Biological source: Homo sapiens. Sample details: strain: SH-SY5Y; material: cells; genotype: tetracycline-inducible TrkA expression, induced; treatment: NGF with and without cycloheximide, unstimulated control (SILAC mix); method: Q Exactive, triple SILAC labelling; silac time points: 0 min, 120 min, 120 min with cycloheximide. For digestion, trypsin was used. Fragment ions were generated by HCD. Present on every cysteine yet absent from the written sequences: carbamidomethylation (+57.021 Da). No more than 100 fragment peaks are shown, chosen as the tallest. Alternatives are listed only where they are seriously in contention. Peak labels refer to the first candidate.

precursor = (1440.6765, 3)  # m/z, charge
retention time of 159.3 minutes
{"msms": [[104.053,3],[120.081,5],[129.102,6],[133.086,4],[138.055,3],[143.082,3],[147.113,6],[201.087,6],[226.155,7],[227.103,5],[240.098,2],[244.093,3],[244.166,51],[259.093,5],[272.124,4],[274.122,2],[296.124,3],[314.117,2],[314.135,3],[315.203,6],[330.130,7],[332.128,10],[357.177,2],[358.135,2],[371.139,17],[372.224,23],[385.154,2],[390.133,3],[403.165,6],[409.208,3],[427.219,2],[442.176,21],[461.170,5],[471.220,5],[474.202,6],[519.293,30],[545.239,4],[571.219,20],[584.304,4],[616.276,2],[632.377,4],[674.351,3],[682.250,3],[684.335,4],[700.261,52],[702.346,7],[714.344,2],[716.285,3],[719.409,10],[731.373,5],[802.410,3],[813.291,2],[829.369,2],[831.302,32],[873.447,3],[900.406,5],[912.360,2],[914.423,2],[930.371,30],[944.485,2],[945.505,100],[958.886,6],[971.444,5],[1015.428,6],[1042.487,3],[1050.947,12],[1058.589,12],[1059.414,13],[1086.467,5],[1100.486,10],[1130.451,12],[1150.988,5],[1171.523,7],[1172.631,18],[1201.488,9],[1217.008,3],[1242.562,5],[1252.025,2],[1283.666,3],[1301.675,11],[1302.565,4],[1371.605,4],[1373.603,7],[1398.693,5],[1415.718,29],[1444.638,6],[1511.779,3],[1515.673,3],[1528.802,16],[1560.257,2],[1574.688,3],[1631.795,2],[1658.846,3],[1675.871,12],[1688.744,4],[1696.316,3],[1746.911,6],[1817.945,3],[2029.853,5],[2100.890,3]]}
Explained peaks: y1 147.113, y2 244.166, y3 315.203, y4 372.224, y5 519.293, y6 632.377, y7 719.409, y9 945.505, y10 1058.589, y11 1172.631, y12 1301.675, y13 1415.718, y14 1528.802, y15 1675.871, y16 1746.911, y17 1817.945, y29^2 1560.257, b2 240.098, b3 371.139, b4 442.176, b5 571.219, b6 700.261, b7 831.302, b8 930.371, b9 1059.414, b10 1130.451, b11 1201.488, b17^2 958.886, b18 2029.853, b18^2 1015.428, b19 2100.890, b19^2 1050.947, b20^2 1086.467, b21^2 1150.988, b23^2 1252.025, b29^2 1574.688, y1-H2O 129.102, y2-H2O 226.155, y12-H2O 1283.666, y13-NH3 1398.693, y14-NH3 1511.779, y15-NH3 1658.846, b6-H2O 682.250, b7-H2O 813.291, b8-H2O 912.360, b27-NH3^2 1444.638, internal-AA 143.082, internal-AE 201.087, internal-PE 227.103, internal-NE 244.093, internal-EE 259.093, internal-EAA 272.124, internal-MAA 274.122, internal-PES-H2O 296.124, internal-MAE-H2O 314.117, internal-PES 314.135, internal-AEE 330.130, internal-MAE 332.128, internal-LNE 357.177, internal-NEN 358.135, internal-EEM 390.133, internal-AAEM 403.165, internal-LPES 427.219, internal-MAEE 461.170, internal-LNEN 471.220, M immonium 104.053, F immonium 120.081
First choice: (-17.03)-QQMAEEMVEAAGEDERELAAEMAAAFLNENLPESIFGAPK
Conf.: 99%
Chemical formula: C185H287N47O66S3
Explained intensity: 85%
Cleavages seen: 31 of 39
Protein match: Splicing factor 3B subunit 3 (SF3B3, Q15393)
Protein positions: 817-856
Taxon: Homo sapiens